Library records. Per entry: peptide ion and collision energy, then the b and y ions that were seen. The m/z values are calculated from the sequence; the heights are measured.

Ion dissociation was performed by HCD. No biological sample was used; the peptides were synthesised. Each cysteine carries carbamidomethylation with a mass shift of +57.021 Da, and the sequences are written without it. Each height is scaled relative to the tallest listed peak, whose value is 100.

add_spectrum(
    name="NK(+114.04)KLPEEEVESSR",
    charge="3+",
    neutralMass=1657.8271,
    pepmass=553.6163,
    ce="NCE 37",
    peaks={
    175.119: (16, "y1"),
    243.145: (6, "b3++"),
    262.151: (8, "y2"),
    289.151: (3, "y5++"),
    349.183: (53, "y3"),
    357.188: (18, "b2"),
    412.735: (2, "b6++"),
    477.256: (2, "b7++"),
    478.226: (100, "y4"),
    485.283: (4, "b3"),
    531.241: (14, "y9++"),
    541.777: (1, "b8++"),
    577.294: (72, "y5"),
    598.367: (21, "b4"),
    651.830: (2, "y11++"),
    706.337: (48, "y6"),
    772.899: (2, "y12++"),
    824.462: (2, "b6"),
    835.379: (43, "y7"),
    964.422: (20, "y8"),
    1061.475: (36, "y9"),
    1082.548: (2, "b8"),
    1174.559: (5, "y10")
}
)

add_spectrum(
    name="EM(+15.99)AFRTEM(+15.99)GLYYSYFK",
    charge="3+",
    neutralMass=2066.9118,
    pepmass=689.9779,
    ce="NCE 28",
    peaks={
    147.113: (19, "y1"),
    277.085: (11, "b2"),
    294.181: (19, "y2"),
    354.174: (3, "y5++"),
    435.705: (5, "y6++"),
    457.245: (12, "y3"),
    543.223: (7, "b9++"),
    544.277: (32, "y4"),
    594.276: (3, "y9++"),
    707.340: (52, "y5"),
    752.340: (8, "b6"),
    787.371: (23, "y12++"),
    806.345: (3, "b13++"),
    860.906: (31, "y13++"),
    870.403: (100, "y6"),
    881.382: (10, "b7"),
    896.424: (73, "y14++"),
    983.487: (4, "y7"),
    1040.509: (25, "y8"),
    1085.439: (4, "b9"),
    1198.523: (4, "b10")
}
)

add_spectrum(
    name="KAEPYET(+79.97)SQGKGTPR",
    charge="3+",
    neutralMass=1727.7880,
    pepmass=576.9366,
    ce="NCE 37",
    peaks={
    175.119: (14, "y1"),
    200.139: (34, "b2"),
    272.172: (36, "y2"),
    279.672: (7, "y5++"),
    308.182: (11, "y6++"),
    329.182: (41, "b3"),
    373.219: (9, "y3"),
    415.728: (16, "y8++"),
    426.235: (7, "b4"),
    430.241: (96, "y4"),
    558.336: (27, "y5"),
    589.298: (11, "b5"),
    615.357: (100, "y6"),
    700.814: (12, "y12++"),
    718.341: (11, "b6"),
    743.416: (29, "y7"),
    830.448: (30, "y8")
}
)

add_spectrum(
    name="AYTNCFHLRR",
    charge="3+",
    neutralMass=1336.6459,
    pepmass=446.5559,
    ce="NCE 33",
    peaks={
    175.119: (20, "y1"),
    235.108: (7, "b2"),
    291.185: (2, "y4++"),
    331.220: (1, "y2"),
    364.719: (4, "y5++"),
    444.304: (1, "y3"),
    444.735: (8, "y6++"),
    501.756: (21, "y7++"),
    552.280: (100, "y8++"),
    581.363: (2, "y4"),
    633.812: (19, "y9++")
}
)

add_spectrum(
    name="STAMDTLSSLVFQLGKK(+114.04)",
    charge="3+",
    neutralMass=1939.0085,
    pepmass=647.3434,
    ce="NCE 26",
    peaks={
    189.087: (39, "b2"),
    260.124: (13, "b3"),
    261.156: (15, "y1"),
    344.211: (2, "y5++"),
    389.251: (5, "y2"),
    391.165: (4, "b4"),
    417.745: (16, "y6++"),
    446.272: (35, "y3"),
    467.279: (3, "y7++"),
    506.192: (5, "b5"),
    559.356: (28, "y4"),
    567.338: (3, "y9++"),
    607.239: (2, "b6"),
    610.854: (8, "y10++"),
    667.396: (6, "y11++"),
    687.415: (18, "y5"),
    717.919: (11, "y12++"),
    720.323: (4, "b7"),
    775.433: (45, "y13++"),
    834.483: (48, "y6"),
    840.437: (2, "b16++"),
    840.953: (44, "y14++"),
    876.472: (100, "y15++"),
    926.995: (3, "y16++"),
    933.552: (19, "y7"),
    1007.471: (4, "b10"),
    1046.636: (4, "y8"),
    1106.540: (5, "b11"),
    1133.668: (7, "y9"),
    1220.700: (6, "y10")
}
)

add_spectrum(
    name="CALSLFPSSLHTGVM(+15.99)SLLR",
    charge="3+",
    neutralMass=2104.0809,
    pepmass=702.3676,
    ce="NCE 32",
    peaks={
    175.119: (13, "y1"),
    232.075: (93, "b2"),
    288.203: (6, "y2"),
    345.159: (70, "b3"),
    432.191: (15, "b4"),
    488.319: (3, "y4"),
    515.279: (9, "y9++"),
    545.275: (2, "b5"),
    571.821: (2, "y10++"),
    615.337: (7, "y11++"),
    635.354: (8, "y5"),
    658.853: (7, "y12++"),
    692.344: (2, "b6"),
    707.380: (100, "y13++"),
    780.914: (54, "y14++"),
    791.444: (19, "y7"),
    837.456: (13, "y15++"),
    880.972: (27, "y16++"),
    892.492: (23, "y8"),
    937.514: (20, "y17++"),
    1029.551: (22, "y9"),
    1142.635: (5, "y10"),
    1413.752: (14, "y13")
}
)

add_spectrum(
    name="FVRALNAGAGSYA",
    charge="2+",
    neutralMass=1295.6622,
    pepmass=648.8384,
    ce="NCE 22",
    peaks={
    247.144: (6, "b2"),
    253.118: (100, "y2"),
    340.150: (11, "y3"),
    397.172: (17, "y4"),
    403.245: (10, "b3"),
    415.238: (5, "b8++"),
    450.756: (19, "b9++"),
    468.209: (8, "y5"),
    474.282: (3, "b4"),
    479.267: (27, "b10++"),
    522.783: (48, "b11++"),
    525.230: (15, "y6"),
    587.366: (20, "b5"),
    596.267: (14, "y7"),
    604.315: (26, "b12++"),
    701.409: (20, "b6"),
    710.310: (10, "y8"),
    772.446: (23, "b7"),
    823.394: (1, "y9"),
    829.468: (17, "b8"),
    894.432: (3, "y10"),
    900.505: (43, "b9"),
    957.526: (27, "b10"),
    1044.558: (95, "b11"),
    1050.533: (7, "y11"),
    1207.622: (1, "b12")
}
)

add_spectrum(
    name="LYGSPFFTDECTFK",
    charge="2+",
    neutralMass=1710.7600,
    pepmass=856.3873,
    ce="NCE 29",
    peaks={
    147.113: (6, "y1"),
    277.155: (62, "b2"),
    294.181: (6, "y2"),
    334.176: (33, "b3"),
    395.229: (6, "y3"),
    421.208: (15, "b4"),
    518.261: (3, "b5"),
    555.260: (14, "y4"),
    646.287: (52, "y10++"),
    665.329: (2, "b6"),
    684.302: (20, "y5"),
    689.803: (6, "y11++"),
    799.329: (18, "y6"),
    799.845: (2, "y13++"),
    900.377: (45, "y7"),
    1047.445: (54, "y8"),
    1194.514: (25, "y9"),
    1291.566: (100, "y10"),
    1378.598: (7, "y11"),
    1418.593: (3, "b12"),
    1435.620: (36, "y12"),
    1598.683: (3, "y13")
}
)

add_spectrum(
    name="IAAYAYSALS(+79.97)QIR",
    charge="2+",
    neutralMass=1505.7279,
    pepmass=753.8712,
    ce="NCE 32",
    peaks={
    175.119: (35, "y1"),
    185.128: (100, "b2"),
    256.166: (90, "b3"),
    288.203: (9, "y2"),
    416.262: (14, "y3"),
    490.266: (9, "b5"),
    583.260: (13, "y4"),
    767.381: (11, "y6"),
    854.413: (39, "y7"),
    1017.477: (39, "y8"),
    1088.514: (28, "y9"),
    1251.577: (7, "y10"),
    1322.614: (10, "y11")
}
)